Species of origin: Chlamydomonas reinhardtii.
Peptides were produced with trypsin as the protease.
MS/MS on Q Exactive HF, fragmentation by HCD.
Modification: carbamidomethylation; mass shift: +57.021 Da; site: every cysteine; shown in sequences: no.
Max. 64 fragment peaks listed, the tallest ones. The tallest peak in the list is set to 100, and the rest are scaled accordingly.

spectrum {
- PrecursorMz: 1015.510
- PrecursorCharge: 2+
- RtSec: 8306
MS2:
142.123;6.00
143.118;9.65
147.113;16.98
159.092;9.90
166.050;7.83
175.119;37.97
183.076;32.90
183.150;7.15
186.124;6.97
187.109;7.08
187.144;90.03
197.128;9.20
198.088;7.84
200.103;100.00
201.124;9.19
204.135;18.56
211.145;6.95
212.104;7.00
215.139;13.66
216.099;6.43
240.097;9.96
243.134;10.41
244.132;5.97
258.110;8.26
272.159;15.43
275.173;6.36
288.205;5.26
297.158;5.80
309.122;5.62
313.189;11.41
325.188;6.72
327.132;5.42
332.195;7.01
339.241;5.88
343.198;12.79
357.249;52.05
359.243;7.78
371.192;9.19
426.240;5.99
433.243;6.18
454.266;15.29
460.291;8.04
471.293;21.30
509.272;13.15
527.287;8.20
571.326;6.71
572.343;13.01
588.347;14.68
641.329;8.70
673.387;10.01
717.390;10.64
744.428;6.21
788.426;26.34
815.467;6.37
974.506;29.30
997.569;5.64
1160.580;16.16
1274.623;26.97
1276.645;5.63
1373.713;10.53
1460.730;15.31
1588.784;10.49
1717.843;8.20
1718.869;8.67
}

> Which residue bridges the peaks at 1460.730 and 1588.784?
The peaks are 128.054 apart, matching glutamine (Q) with residue mass 128.059.

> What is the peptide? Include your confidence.
AQIEQSVNWWAEQTAIR [secure, 99%]

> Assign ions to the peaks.
159.09 imm(W) | 175.12 y1 | 183.08 b2-NH3 | 187.11 internal SV | 198.09 internal QS-H2O | 200.10 b2 | 215.14 internal IE-CO | 216.10 internal QS | 240.10 internal EQ-H2O | 243.13 internal IE | 258.11 internal EQ | 288.21 y2 | 313.19 b3 | 359.24 y3 | 371.19 internal QIE | 460.29 y4 | 571.33 y5-NH3 | 588.35 y5 | 717.39 y6 | 788.43 y7 | 974.51 y8 | 1160.58 y9 | 1274.62 y10 | 1373.71 y11 | 1460.73 y12 | 1588.78 y13 | 1717.84 y14